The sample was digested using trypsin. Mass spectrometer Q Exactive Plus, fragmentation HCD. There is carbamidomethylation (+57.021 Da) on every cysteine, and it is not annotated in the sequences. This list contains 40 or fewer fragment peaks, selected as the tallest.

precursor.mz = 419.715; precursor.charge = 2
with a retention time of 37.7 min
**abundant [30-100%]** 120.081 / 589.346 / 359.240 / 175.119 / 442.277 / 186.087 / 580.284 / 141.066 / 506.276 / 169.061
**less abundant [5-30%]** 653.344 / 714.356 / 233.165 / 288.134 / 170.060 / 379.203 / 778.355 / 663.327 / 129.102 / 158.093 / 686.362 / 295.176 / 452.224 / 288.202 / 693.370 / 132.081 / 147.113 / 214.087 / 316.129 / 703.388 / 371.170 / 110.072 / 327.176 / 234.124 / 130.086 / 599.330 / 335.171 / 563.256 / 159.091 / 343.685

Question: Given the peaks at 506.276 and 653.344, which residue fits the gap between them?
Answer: A gap of 147.068 fits phenylalanine (F), residue mass 147.068.

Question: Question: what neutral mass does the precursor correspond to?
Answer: Mass (neutral) 837.415 Da, computed as (m/z − 1.00728) × 2.

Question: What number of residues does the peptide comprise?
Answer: Number of residues: 7.

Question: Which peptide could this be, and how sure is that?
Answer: ANFM[+15.9949]AIR - 99%

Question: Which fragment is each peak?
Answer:
imm F	120.081
y5-CH4SO	589.346
y3	359.240
y1	175.119
y4-CH4SO	442.277
b2	186.087
y4	506.276
b2-NH3	169.061
y5	653.344
a2	158.093
y5-CH4SO++	295.176
y2	288.202
b3-NH3	316.129
y6-CH4SO	703.388
y5++	327.176

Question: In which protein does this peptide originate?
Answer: Golgi SNAP receptor complex member 1 (GOSR1, O95249), residues 127 to 133.